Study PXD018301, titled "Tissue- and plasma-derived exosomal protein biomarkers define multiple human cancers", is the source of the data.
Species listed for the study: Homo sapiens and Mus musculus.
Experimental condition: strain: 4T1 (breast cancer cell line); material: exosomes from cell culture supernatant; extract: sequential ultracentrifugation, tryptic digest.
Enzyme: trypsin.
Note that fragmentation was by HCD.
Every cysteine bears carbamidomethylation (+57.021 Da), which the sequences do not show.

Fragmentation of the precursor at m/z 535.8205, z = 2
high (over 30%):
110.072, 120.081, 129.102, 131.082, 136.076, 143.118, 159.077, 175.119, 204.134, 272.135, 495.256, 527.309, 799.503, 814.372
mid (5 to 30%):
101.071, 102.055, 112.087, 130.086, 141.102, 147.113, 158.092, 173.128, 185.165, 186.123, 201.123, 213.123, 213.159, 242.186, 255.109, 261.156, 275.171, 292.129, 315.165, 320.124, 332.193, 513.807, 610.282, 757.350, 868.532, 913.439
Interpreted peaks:
175.119	y1
799.503	y7
272.135	b2
158.092	y1-NH3
255.109	b2-NH3
527.309	prec-NH3²⁺
112.087	Imm-R-NH3
Peptide: RDPLTITVR
Certainty: 90%
Modified residues: none | Chemical formula: C46H83N15O14 | Stretches of unproven order: R1-D2, P3-V8
Probably mixed in: SAVGFDYQGK (2+, m/z 536.26): y1 147.113, b2 159.077, y2 204.134, b4 315.165, y3 332.193, y4 495.256, y5 610.282, y6 757.350, y7 814.372, y8 913.439